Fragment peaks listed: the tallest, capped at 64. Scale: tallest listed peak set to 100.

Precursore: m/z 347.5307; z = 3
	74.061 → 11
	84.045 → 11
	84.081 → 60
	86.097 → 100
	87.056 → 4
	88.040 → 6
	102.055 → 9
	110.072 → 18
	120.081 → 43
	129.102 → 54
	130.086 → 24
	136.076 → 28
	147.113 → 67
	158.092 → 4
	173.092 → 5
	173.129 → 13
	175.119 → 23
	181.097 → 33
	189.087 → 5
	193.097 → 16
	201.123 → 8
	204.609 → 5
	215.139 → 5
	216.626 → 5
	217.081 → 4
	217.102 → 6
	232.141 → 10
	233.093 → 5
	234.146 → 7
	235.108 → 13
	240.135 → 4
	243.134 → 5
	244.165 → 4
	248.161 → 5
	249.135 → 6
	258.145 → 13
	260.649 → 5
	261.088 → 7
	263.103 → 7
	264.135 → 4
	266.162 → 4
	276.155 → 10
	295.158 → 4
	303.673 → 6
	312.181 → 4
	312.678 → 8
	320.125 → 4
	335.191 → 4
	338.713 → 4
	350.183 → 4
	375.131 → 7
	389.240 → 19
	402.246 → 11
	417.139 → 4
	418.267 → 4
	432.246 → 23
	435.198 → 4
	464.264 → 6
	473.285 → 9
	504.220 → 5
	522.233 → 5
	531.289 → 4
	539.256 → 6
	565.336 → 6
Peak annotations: 147.113 y1 | 74.061 y1++ | 276.155 y2 | 389.240 y3 | 266.162 b2 | 539.256 b5 | 129.102 y1-H2O | 130.086 y1-NH3 | 258.145 y2-H2O | 249.135 b2-NH3 | 435.198 b4-NH3 | 522.233 b5-NH3 | 84.045 imm(E-H2O) | 84.081 imm(K-NH3) | 86.097 imm(L/I) | 88.040 imm(D) | 102.055 imm(E) | 110.072 imm(H)
Leading candidate: KHADSILEK
Probability correct: 0.99
Error: +3.9 ppm; Share of listed intensity explained: 52%; Cleavages seen: 5 of 8; Source protein: Inositol 1,4,5-trisphosphate-gated calcium channel ITPR1 (ITPR1, Q14643); Organism: Homo sapiens; Measured neutral mass: 1039.570 Da; Order not fixed by the main ion series: K1-H2, A3-S5

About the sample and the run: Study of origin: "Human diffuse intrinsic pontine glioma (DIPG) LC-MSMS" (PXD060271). The sample is from Homo sapiens. The sample: material: cells; extract: anti-Flag immunoprecipitation. Peptides were generated by digestion with trypsin. Instrument: Q Exactive HF; fragmentation: HCD.